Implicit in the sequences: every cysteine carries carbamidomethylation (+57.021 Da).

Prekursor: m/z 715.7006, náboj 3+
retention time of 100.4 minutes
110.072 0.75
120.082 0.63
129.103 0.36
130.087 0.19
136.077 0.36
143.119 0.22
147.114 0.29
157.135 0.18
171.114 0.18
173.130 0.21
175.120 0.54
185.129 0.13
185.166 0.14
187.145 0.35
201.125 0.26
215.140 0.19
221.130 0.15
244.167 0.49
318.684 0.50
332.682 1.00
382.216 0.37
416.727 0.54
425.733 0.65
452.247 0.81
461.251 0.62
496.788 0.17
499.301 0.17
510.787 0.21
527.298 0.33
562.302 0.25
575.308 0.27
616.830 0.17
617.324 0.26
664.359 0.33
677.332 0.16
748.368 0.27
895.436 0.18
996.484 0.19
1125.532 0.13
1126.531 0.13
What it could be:
1. REQLHVSAVETFAN[+0.9840]GNFPK	0.99
PTMs: deamidation on N14 | Calculated mass: 2144.0651 Da | Error: +6.9 ppm | Backbone bonds with an ion: 13 of 18 | From protein: Tetratricopeptide repeat protein 38 (TTC38, Q5R3I4) | Organism: Homo sapiens
Fragment ions:
110.072 0.75 <imm(H)>
120.082 0.63 <imm(F)>
129.103 0.36 <y1-H2O>
130.087 0.19 <y1-NH3>
136.077 0.36 <?>
143.119 0.22 <internal AV-CO>
147.114 0.29 <y1>
157.135 0.18 <?>
171.114 0.18 <internal AV>
173.130 0.21 <?>
175.120 0.54 <?>
185.129 0.13 <?>
185.166 0.14 <?>
187.145 0.35 <?>
201.125 0.26 <?>
215.140 0.19 <?>
221.130 0.15 <?>
244.167 0.49 <y2>
318.684 0.50 <?>
332.682 1.00 <b5++>
382.216 0.37 <b6++>
416.727 0.54 <b7-H2O++>
425.733 0.65 <b7++>
452.247 0.81 <b8-H2O++>
461.251 0.62 <b8++>
496.788 0.17 <?>
499.301 0.17 <a4>
510.787 0.21 <b9++>
527.298 0.33 <b4>
562.302 0.25 <y5>
575.308 0.27 <b10++>
616.830 0.17 <b11-H2O++>
617.324 0.26 <b11-NH3++>
664.359 0.33 <b5>
677.332 0.16 <y6>
748.368 0.27 <y7>
895.436 0.18 <y8>
996.484 0.19 <y9>
1125.532 0.13 <y10>
1126.531 0.13 <y10 13C>

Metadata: Sample source (organism): Homo sapiens. Conditions of this sample: method: Q Exactive, LC-MS/MS. Enzyme used for proteolysis: trypsin. Which fragmentation method? HCD.